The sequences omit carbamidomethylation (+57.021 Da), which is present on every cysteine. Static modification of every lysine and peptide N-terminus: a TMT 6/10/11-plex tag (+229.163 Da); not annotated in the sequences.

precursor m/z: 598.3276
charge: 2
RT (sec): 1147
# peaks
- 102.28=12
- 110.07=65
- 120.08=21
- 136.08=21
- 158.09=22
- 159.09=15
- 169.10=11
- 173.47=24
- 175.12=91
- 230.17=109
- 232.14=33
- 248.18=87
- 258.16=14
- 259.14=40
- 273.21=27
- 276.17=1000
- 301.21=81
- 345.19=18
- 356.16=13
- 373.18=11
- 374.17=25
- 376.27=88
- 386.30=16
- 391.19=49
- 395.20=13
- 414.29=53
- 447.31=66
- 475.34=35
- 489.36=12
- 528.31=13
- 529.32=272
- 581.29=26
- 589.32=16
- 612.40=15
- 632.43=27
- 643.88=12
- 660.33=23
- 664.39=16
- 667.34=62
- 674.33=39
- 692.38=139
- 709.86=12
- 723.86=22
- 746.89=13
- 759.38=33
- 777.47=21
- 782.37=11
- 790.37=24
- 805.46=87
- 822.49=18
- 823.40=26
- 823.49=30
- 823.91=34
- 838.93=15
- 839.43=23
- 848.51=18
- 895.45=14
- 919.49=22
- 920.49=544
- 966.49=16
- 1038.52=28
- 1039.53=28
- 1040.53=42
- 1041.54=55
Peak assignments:
175.12 y(1)
276.17 y(2)
391.19 y(3)
667.34 y(5)
782.37 y(6)
895.45 y(7)
301.21 b(1)
414.29 b(2)
529.32 b(3)
692.38 b(4)
805.46 b(5)
920.49 b(6)
158.09 y(1)-NH3
258.16 y(2)-H2O
259.14 y(2)-NH3
373.18 y(3)-H2O
374.17 y(3)-NH3
273.21 a(1)
386.30 a(2)
664.39 a(4)
777.47 a(5)
589.32 prec-H2O^2
136.08 imm. Y
230.17 tag ion
Leading candidate: AIDYLN(deam)TR
How sure: 99%
Elemental formula: C50[13C]4H87N12[15N]O17; Monoisotopic mass: 1194.6447 Da; Precursor error: -3.4 ppm; Explained intensity: 71%; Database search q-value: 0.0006; From protein: Phosphoenolpyruvate carboxykinase (ATP) (CTHT_0044390, G0S935); Organism: Chaetomium thermophilum; Precursor neutral mass: 1194.641 Da; Residues whose order the peaks leave open: none

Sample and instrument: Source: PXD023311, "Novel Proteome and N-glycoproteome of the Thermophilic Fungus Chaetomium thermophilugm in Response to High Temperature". The sample is from Thermochaetoides thermophila. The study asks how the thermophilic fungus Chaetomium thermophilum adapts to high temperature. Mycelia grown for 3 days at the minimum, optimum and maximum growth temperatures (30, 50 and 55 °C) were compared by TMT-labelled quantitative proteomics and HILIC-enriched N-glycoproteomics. Digest: trypsin. Mass spectrometer: Q Exactive Plus. Fragmentation method: HCD.